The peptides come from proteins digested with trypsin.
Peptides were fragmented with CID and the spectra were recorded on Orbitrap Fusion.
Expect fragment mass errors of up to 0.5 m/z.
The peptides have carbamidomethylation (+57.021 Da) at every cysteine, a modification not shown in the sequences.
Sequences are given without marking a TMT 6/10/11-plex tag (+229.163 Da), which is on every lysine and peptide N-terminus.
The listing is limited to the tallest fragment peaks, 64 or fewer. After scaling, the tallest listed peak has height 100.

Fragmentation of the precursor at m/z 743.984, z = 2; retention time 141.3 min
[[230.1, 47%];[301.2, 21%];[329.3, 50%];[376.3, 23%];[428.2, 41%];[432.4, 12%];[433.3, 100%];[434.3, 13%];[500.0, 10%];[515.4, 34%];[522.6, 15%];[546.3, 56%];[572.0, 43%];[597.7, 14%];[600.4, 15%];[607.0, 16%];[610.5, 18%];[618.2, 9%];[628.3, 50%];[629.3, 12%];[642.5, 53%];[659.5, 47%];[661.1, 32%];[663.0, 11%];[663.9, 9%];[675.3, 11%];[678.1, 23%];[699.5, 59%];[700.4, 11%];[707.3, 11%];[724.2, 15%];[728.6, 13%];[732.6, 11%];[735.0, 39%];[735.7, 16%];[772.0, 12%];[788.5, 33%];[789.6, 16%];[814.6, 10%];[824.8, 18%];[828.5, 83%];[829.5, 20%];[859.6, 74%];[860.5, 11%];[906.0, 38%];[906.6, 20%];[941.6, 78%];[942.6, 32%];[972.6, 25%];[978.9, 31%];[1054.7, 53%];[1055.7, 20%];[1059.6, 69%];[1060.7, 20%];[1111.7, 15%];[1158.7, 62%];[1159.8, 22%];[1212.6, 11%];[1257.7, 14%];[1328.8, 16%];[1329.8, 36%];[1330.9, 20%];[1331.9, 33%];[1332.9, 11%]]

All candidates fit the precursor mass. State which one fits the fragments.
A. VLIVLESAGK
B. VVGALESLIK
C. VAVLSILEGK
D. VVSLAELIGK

D, VVSLAELIGK.

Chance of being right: 99%
Fragment ions:
- 376.3: y1
- 433.3: y2
- 546.3: y3
- 659.5: y4
- 788.5: y5
- 859.6: y6
- 972.6: y7
- 1059.6: y8
- 1158.7: y9
- 329.3: b1
- 428.2: b2
- 515.4: b3
- 628.3: b4
- 699.5: b5
- 828.5: b6
- 941.6: b7
- 1054.7: b8
- 1111.7: b9
- 610.5: b4-H2O
- 301.2: a1
- 600.4: a4
- 735.0: p-H2O^2
- 434.3: y2 13C
- 629.3: b4 13C
- 700.4: b5 13C
- 789.6: y5 13C
- 829.5: b6 13C
- 860.5: y6 13C
- 942.6: b7 13C
- 1055.7: b8 13C
- 1060.7: y8 13C
- 1159.8: y9 13C